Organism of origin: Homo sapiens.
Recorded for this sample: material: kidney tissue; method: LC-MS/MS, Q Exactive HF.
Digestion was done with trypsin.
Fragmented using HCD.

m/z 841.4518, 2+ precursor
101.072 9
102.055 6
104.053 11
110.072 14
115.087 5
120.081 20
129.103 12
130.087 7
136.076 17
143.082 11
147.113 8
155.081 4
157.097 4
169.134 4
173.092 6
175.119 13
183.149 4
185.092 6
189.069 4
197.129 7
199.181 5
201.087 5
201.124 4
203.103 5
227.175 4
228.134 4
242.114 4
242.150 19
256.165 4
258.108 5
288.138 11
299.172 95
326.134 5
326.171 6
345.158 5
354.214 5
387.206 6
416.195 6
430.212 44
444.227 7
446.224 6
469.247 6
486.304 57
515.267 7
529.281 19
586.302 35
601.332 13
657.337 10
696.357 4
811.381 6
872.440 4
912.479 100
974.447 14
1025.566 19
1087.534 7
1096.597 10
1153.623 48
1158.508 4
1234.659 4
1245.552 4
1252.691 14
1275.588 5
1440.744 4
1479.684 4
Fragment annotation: [(175.119, "y1"), (486.304, "y4"), (601.332, "y5"), (912.479, "y8"), (1025.566, "y9"), (1096.597, "y10"), (1153.623, "y11"), (1252.691, "y12"), (1440.744, "y14"), (143.082, "b1"), (242.150, "b2"), (299.172, "b3"), (430.212, "b4"), (529.281, "b5"), (586.302, "b6"), (657.337, "b7"), (115.087, "a1"), (129.103, "internal VG-28"), (157.097, "internal VG"), (169.134, "internal PV-28"), (189.069, "internal GM"), (197.129, "internal PV"), (228.134, "internal VGA"), (288.138, "internal VGM"), (345.158, "internal GMVG"), (387.206, "internal VGMV"), (104.053, "imm. M")]
Potential peptides:
1. [+43.0058]-VVGMVGALPVDDPTLR, confident
Monoisotopic mass: 1680.8869 Da; Mass error: +1.3 ppm; Share of listed intensity explained: 71%; Bonds covered: 11 of 15; From protein: N-acetyltransferase 8 (NAT8, Q9UHE5); Protein positions: 118-133; Neutral mass: 1680.889 Da